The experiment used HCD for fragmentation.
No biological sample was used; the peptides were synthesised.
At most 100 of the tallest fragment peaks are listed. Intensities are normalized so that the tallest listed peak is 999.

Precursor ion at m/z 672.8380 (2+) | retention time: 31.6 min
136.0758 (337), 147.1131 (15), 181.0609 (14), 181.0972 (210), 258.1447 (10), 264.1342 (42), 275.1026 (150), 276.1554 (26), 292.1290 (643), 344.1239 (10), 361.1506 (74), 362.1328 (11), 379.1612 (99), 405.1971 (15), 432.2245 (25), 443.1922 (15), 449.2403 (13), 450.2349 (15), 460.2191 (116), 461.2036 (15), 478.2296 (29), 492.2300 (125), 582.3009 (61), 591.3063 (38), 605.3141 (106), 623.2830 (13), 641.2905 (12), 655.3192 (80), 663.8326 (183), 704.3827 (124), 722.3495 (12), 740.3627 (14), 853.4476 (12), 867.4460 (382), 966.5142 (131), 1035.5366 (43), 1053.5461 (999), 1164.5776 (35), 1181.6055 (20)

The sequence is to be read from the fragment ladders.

The precursor, m/z 672.8380 with charge state 2+, has neutral mass 1343.661 Da.

y series read C-terminus first; origin at water plus a proton (19.018):
y1 147.1131: +128.0953 = K
y2 276.1554: +129.0423 = E
y3 405.1971: +129.0417 = E
y4 492.2300: +87.0329 = S
y5 605.3141: +113.0841 = L/I
y6 704.3827: +99.0686 = V
y7 867.4460: +163.0633 = Y
y8 966.5142: +99.0682 = V
y9 1053.5461: +87.0319 = S
y10 1181.6055: +128.0594 = Q
From the end of the y ladder to the whole peptide (MH+): 163.06 = Y

From a start of one proton (1.007), the b ions read from the N-terminal end:
b2 292.1290: +291.1217 = possibly Q + Y (order not shown)
b3 379.1612: +87.0322 = S
b4 478.2296: +99.0684 = V
b5 641.2905: +163.0609 = Y
b6 740.3627: +99.0722 = V
b7 853.4476: +113.0849 = L/I

The peptide matched here is YQSVYVISEEK; its mass is calculated as 1343.661 Da. The steps do not tell L from I, so the letters chosen there are not shown by the ladders.

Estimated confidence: very strong, 99%
Ion assignments: 136.0758 is imm Y, 147.1131 is y1, 258.1447 is y2-H2O, 264.1342 is a2, 275.1026 is b2-NH3, 276.1554 is y2, 292.1290 is b2, 361.1506 is b3-H2O, 362.1328 is b3-NH3, 379.1612 is b3, 405.1971 is y3, 449.2403 is internal-SVYV, 450.2349 is a4, 460.2191 is b4-H2O, 461.2036 is b4-NH3, 478.2296 is b4, 492.2300 is y4, 582.3009 is y10-H2O++, 591.3063 is y10++, 605.3141 is y5, 623.2830 is b5-H2O, 641.2905 is b5, 663.8326 is p-H2O++, 704.3827 is y6, 722.3495 is b6-H2O, 740.3627 is b6, 853.4476 is b7, 867.4460 is y7, 966.5142 is y8, 1035.5366 is y9-H2O, 1053.5461 is y9, 1164.5776 is y10-NH3, 1181.6055 is y10